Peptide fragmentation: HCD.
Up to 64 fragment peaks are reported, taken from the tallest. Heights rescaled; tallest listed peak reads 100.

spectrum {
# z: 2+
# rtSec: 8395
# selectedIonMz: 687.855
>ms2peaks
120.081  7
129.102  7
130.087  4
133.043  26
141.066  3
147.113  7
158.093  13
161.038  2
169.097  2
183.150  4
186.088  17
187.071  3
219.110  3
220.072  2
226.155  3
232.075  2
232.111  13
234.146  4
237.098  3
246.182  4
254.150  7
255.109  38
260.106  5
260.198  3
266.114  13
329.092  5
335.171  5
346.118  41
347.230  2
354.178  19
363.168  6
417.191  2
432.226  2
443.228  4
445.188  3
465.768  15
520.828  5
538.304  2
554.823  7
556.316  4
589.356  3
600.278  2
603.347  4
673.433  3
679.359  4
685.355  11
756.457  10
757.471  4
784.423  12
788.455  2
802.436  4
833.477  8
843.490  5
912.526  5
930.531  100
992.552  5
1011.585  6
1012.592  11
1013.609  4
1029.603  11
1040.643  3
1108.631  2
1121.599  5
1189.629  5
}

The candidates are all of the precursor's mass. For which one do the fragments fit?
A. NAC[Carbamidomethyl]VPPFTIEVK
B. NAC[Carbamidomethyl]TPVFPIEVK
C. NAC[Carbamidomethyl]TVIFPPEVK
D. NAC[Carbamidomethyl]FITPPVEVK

Choose A, NAC[Carbamidomethyl]VPPFTIEVK.

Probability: 90%
Assigned peaks:
  147.113 y1+
  246.182 y2+
  589.356 y5+
  833.477 y7+
  930.531 y8+
  465.768 y8++
  1029.603 y9+
  1189.629 y10+
  186.088 b2+
  346.118 b3+
  445.188 b4+
  129.102 y1-H2O+
  130.087 y1-NH3+
  912.526 y8-H2O+
  1011.585 y9-H2O+
  329.092 b3-NH3+
  158.093 a2+
  417.191 a4+
  232.075 internal AC[Carbamidomethyl]
  232.111 internal C[Carbamidomethyl]V-CO
  260.106 internal C[Carbamidomethyl]V
  443.228 internal PPFT
  556.316 internal PPFTI
  685.355 internal PPFTIE
  120.081 F immonium
  133.043 C(cam) immonium